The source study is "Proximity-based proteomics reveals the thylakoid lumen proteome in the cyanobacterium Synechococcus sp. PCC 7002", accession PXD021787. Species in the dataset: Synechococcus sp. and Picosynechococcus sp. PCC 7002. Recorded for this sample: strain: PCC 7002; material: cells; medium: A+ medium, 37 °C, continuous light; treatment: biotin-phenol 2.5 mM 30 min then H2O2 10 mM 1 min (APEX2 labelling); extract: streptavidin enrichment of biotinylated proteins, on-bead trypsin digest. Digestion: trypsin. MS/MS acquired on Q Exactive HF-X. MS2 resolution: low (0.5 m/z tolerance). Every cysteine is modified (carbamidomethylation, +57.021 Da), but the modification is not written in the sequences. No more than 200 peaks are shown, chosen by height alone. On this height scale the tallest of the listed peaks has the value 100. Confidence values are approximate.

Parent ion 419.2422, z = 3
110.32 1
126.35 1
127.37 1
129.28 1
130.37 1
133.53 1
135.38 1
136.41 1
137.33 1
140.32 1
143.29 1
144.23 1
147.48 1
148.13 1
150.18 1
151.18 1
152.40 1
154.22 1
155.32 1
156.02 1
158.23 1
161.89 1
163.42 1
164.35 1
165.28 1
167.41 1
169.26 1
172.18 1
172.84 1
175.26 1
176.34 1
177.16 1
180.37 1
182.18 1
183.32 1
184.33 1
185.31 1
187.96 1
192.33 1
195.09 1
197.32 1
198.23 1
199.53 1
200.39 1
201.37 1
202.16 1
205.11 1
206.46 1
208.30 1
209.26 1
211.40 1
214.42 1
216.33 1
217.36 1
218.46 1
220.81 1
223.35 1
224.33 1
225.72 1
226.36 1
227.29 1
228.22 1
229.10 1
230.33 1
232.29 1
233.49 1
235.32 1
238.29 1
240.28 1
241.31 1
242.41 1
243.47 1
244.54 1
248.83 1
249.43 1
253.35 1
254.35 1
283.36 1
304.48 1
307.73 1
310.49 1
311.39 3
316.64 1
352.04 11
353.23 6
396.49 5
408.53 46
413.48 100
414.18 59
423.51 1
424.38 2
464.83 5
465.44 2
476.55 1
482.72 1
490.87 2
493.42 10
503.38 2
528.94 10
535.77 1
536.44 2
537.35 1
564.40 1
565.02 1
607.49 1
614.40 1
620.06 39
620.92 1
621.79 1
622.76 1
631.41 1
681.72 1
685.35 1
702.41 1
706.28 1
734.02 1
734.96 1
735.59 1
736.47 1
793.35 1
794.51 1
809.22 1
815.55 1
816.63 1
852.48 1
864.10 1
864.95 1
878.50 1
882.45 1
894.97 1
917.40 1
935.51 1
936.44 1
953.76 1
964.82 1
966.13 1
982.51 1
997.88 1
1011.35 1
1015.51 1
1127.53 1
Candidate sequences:
  QAAGIIAQEAKR	99%
PTMs: none; Chemical formula: C53H94N18O17; Theoretical neutral mass: 1254.7044 Da; Error: +0.3 ppm; Matched intensity: 58%; Source protein: Small ribosomal subunit protein uS2 (rpsB, B1XQQ1); Observed mass: 1254.705 Da; Order not shown by the fragments: Q1-A2, A7-R12
Identified fragments: 352.04 y6^2 | 408.53 y7^2 | 413.48 precursor-H2O^3 | 424.38 b5-NH3 | 464.83 y8^2 | 493.42 y9^2 | 528.94 y10^2 | 536.44 b6-H2O